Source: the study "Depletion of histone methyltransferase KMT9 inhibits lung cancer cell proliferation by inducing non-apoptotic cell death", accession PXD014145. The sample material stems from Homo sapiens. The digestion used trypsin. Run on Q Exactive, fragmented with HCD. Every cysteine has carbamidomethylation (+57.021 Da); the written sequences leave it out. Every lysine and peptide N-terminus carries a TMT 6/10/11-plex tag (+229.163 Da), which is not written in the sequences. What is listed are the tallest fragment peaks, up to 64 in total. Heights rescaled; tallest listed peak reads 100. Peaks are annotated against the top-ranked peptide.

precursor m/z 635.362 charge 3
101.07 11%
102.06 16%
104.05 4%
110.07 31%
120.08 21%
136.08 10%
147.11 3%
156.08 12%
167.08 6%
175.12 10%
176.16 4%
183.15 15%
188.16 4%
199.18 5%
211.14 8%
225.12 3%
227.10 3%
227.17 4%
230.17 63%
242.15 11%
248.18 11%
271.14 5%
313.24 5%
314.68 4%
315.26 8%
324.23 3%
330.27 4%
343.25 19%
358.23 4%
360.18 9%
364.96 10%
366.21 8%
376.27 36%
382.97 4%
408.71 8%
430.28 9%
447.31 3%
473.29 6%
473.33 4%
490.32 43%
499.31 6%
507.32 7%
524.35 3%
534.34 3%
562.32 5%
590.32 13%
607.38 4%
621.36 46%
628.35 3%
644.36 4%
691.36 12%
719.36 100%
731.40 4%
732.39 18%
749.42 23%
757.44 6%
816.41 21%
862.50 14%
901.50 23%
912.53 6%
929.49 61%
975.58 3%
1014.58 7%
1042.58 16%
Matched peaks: 376.27 [y1], 490.32 [y2], 621.36 [y3], 749.42 [y4], 862.50 [y5], 975.58 [y6], 343.25 [b1], 430.28 [b2], 590.32 [b3], 719.36 [b4], 816.41 [b5], 929.49 [b6], 1042.58 [b7], 473.29 [y2-NH3], 731.40 [y4-H2O], 732.39 [y4-NH3], 315.26 [a1], 562.32 [a3], 691.36 [a4], 901.50 [a6], 1014.58 [a7], 183.15 [internal PL-CO], 199.18 [internal LI-CO], 211.14 [internal PL], 227.10 [internal EP], 227.17 [internal LI], 242.15 [internal IQ], 324.23 [internal PLI], 101.07 [imm. Q], 102.06 [imm. E], 104.05 [imm. M], 230.17 [tag ion]
Peptide: ISCEPLIIQMNK - 0.99
Modified residues: only the fixed ones; Formula: C78[13C]8H148N18[15N]2O23S2; Calculated mass: 1903.0677 Da; Share of listed intensity explained: 74%; Backbone bonds with an ion: 11 of 11; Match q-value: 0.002; Peptide ends: one end was not made by the enzyme